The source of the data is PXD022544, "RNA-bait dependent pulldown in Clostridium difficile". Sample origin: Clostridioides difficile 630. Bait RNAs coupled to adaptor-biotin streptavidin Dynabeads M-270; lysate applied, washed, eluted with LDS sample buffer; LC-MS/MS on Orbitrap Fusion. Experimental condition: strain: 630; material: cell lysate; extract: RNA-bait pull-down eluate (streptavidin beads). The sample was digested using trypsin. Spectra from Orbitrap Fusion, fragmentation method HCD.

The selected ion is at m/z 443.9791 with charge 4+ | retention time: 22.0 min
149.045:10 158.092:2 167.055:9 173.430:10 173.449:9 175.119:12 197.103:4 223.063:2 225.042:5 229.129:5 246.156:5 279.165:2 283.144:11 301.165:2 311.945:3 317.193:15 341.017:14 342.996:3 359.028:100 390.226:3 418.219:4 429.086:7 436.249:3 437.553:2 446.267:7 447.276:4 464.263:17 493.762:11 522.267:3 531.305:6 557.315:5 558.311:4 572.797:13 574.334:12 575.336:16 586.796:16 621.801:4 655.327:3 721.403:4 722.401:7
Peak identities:
158.092  y1-NH3
175.119  y1
197.103  b2-NH3
229.129  y2-NH3
246.156  y2
301.165  y5++
317.193  y3
390.226  a4
418.219  b4
436.249  b8++
464.263  y4
493.762  b9++
522.267  b10++
531.305  b5
586.796  b11++
621.801  y11++
655.327  b12++
Proposed peptide: GRGFLPSRDGEHFAAR 0.99
PTMs: none
Elemental formula: C77H117N27O22
Monoisotopic mass: 1771.8866 Da
Share of listed intensity explained: 30%
Backbone bonds with an ion: 10 of 15
Order not fixed by the main ion series: G1-F4, P6-R8